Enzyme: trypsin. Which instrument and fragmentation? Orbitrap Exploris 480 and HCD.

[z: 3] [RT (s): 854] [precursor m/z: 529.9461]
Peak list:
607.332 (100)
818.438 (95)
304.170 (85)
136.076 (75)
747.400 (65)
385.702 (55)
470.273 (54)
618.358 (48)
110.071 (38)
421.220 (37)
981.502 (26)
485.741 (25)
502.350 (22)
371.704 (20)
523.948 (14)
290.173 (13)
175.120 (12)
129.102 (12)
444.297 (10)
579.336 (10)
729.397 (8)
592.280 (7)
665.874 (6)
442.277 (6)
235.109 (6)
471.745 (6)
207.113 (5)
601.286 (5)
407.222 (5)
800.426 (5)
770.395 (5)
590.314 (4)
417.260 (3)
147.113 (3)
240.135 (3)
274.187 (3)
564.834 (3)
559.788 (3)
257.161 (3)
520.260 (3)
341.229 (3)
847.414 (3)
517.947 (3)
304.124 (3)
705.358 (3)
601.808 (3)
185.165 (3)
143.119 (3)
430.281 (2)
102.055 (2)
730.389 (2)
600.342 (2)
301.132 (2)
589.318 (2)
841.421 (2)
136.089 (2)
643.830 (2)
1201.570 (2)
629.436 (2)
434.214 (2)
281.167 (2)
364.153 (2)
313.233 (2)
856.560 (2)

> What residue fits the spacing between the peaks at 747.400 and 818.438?
gap=71.038; residue=alanine (A); residue mass=71.037

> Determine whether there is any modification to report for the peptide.
None to report.

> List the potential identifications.
1. RALEHYAESSGIVR (99%)

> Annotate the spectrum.
| m/z | ion |
|---|---|
| 607.332 | b5 |
| 818.438 | y8 |
| 304.170 | b5 2+ |
| 136.076 | Imm-Y |
| 747.400 | y7 |
| 385.702 | b6 2+ |
| 470.273 | b4 |
| 618.358 | y6 |
| 110.071 | Imm-H |
| 421.220 | b7 2+ |
| 981.502 | y9 |
| 485.741 | b8 2+ |
| 523.948 | prec-H2O 3+ |
| 175.120 | y1 |
| 444.297 | y4 |
| 579.336 | a5 |
| 729.397 | y7-H2O |
| 592.280 | b11-H2O 2+ |
| 442.277 | a4 |
| 235.109 | int(YA) |
| 207.113 | int(YA-CO) |
| 601.286 | b11 2+ |
| 800.426 | y8-H2O |
| 770.395 | b6 |
| 274.187 | y2 |
| 559.788 | y10 2+ |
| 257.161 | y2-NH3 |
| 341.229 | b3 |
| 102.055 | Imm-E |
| 600.342 | y6-H2O |
| 301.132 | int(HY) |
| 589.318 | b5-H2O |
| 1201.570 | b11 |
| 364.153 | int(YAE) |
| 313.233 | a3 |

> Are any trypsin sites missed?
Missed sites: 1, after R1.

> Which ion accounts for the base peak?
m/z 607.332 = b5; the first 5 residues (RALEH), charge 1+.

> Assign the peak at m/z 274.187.
m/z 274.187, ion y2, the last 2 residues (VR), charge 1+.

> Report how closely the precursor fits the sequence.
The expected m/z is 529.9461, making the error 0.0 ppm.